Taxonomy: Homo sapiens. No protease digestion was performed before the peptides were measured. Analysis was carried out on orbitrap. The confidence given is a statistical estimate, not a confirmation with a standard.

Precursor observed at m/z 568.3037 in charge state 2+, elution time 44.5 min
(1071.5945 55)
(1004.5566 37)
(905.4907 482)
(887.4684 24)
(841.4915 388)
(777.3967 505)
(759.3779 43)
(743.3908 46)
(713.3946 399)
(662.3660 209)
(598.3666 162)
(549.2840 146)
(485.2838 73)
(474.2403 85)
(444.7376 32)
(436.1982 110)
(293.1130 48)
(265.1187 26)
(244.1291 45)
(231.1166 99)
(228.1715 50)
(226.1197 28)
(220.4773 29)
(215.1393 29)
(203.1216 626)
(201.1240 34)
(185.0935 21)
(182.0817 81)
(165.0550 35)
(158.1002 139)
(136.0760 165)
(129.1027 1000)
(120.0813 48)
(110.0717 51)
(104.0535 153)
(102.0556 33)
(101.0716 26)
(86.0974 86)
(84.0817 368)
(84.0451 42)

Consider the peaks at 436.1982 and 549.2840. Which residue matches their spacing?
Observed difference: 113.0858. Matching residue: leucine or isoleucine (L/I). Residue mass: 113.0841.

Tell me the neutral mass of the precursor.
A neutral mass of 1134.593 Da follows from (m/z − 1.00728) × 2.

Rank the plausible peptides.
MVKDLINRM(+15.99)
Match probability: 0.99

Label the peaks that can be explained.
84.0817 (immonium K-NH3); 86.0974 (immonium L/I); 102.0556 (y1-CH4SO); 104.0535 (immonium M); 203.1216 (a2); 228.1715 (int(VK)); 231.1166 (b2); 244.1291 (int(KD)); 436.1982 (y3); 444.7376 (y7-NH3^2+); 474.2403 (b4); 485.2838 (y4-CH4SO); 549.2840 (y4); 598.3666 (y5-CH4SO); 662.3660 (y5); 713.3946 (y6-CH4SO); 759.3779 (y6-H2O); 777.3967 (y6); 841.4915 (y7-CH4SO); 887.4684 (y7-H2O); 905.4907 (y7); 1004.5566 (y8)